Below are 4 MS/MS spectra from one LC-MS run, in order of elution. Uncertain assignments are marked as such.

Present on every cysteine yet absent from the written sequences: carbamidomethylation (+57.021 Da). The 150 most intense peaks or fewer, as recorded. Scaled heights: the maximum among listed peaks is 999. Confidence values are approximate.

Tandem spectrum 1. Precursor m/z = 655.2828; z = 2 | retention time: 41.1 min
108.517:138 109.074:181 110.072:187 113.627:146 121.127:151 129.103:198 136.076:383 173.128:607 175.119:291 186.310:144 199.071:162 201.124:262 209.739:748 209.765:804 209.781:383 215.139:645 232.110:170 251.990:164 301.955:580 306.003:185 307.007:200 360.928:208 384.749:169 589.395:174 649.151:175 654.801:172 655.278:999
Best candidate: KTCWFDCHR
Est. probability: 0.30
Competing matches: n/a
Precursor neutral mass: 1308.551 Da
Peak labels: 110.072 imm(H), 175.119 y1, 655.278 p^2

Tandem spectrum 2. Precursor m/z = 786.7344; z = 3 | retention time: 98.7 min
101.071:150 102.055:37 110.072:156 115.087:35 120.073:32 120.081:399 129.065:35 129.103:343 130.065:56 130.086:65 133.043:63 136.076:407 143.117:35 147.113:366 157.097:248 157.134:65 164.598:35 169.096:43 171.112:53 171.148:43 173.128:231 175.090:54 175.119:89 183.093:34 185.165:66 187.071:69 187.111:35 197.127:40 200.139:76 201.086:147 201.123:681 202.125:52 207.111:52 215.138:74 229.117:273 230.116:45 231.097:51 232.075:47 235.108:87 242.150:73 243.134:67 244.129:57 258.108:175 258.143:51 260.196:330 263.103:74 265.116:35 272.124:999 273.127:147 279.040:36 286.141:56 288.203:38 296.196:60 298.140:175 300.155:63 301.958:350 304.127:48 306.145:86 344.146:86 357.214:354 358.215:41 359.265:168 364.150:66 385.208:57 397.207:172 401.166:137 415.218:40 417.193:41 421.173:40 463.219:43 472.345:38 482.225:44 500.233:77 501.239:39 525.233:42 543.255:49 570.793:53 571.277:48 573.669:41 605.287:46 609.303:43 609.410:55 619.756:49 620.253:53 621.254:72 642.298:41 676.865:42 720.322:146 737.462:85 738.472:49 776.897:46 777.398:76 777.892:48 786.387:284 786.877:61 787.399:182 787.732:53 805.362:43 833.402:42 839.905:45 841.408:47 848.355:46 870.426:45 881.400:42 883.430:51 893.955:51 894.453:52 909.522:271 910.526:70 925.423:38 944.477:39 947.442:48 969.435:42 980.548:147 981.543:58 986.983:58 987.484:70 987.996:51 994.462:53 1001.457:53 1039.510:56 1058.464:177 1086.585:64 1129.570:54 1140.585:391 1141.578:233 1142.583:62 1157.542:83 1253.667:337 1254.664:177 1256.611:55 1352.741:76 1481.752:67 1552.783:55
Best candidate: VGDIDAAYAEVLCAGDQHLVIK isolated at M+1
Est. probability: 0.90
Competing matches: n/a
Cleavages seen: 20 of 21
Precursor neutral mass: 2357.181 Da (M+1 peak)
Peak labels: 101.071 imm(Q), 102.055 imm(E), 110.072 imm(H), 129.065 int AG, 129.103 a2, 130.086 y1-NH3, 133.043 imm(C(cam)), 136.076 imm(Y), 147.113 y1, 157.097 b2, 187.071 int DA, 201.086 int AE, 201.123 int DI-CO, 202.125 int DI-CO iso1, 207.111 int AY-CO, 229.117 int DI, 232.075 int CA, 235.108 int AY, 244.129 a3, 258.108 int DAA, 260.196 y2, 272.124 b3, 273.127 b3 iso1, 286.141 int GDI, 300.155 int IDA, 306.145 int AAY, 344.146 int DID, 357.214 a4, 358.215 a4 iso1, 359.265 y3, 364.150 int YAE, 385.208 b4, 401.166 int GDID, 421.173 int DAAY, 463.219 int YAEV, 472.345 y4, 482.225 b5-H2O, 500.233 b5, 501.239 b5 iso1, 570.793 y10^2, 571.277 b6, 609.410 y5, 642.298 b7, 676.865 y12^2, 737.462 y6, 738.472 y6 iso1, 776.897 y14^2, 777.398 y14^2 iso1, 805.362 b8, 893.955 y16^2, 894.453 y16^2 iso1, 909.522 y8, 910.526 y8 iso1, 980.548 y9, 981.543 y9 iso1, 986.983 y18^2, 987.484 y18^2 iso1, 1129.570 y21^2, 1140.585 y10, 1253.667 y11, 1254.664 y11 iso1, 1352.741 y12, 1481.752 y13, 1552.783 y14

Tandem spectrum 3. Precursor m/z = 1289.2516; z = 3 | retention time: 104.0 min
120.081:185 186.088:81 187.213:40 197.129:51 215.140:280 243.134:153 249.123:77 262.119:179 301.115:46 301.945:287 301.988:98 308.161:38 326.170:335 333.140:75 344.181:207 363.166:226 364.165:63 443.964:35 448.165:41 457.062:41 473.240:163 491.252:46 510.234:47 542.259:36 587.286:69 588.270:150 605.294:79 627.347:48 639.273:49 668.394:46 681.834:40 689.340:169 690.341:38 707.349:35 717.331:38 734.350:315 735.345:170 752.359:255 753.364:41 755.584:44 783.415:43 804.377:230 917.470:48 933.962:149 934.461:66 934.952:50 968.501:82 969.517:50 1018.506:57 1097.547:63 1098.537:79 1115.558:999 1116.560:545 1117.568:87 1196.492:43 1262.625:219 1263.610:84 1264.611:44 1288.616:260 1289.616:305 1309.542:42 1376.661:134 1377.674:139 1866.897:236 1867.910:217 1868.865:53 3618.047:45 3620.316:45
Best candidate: none found
Precursor neutral mass: 3864.733 Da

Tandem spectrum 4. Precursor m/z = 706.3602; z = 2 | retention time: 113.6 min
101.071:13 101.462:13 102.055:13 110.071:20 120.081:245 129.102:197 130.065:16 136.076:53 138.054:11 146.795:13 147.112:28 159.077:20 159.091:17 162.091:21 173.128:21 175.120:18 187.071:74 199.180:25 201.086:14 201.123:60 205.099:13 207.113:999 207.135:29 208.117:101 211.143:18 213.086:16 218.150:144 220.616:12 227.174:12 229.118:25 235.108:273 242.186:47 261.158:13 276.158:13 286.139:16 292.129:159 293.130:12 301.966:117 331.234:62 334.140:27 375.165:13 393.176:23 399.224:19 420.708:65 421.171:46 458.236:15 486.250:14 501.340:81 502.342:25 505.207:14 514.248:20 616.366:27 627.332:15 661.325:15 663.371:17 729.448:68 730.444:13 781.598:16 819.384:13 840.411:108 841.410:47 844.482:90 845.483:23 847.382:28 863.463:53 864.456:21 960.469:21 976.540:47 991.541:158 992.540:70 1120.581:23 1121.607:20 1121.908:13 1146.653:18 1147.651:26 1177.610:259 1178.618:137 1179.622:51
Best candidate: no peptide assigned
Precursor neutral mass: 1410.706 Da

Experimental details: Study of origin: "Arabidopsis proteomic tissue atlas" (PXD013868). This one is from Arabidopsis thaliana. Sample conditions: strain: Columbia-0; genotype: wild type. The proteins had been digested by trypsin. Acquisition details: instrument Q Exactive HF, fragmentation HCD.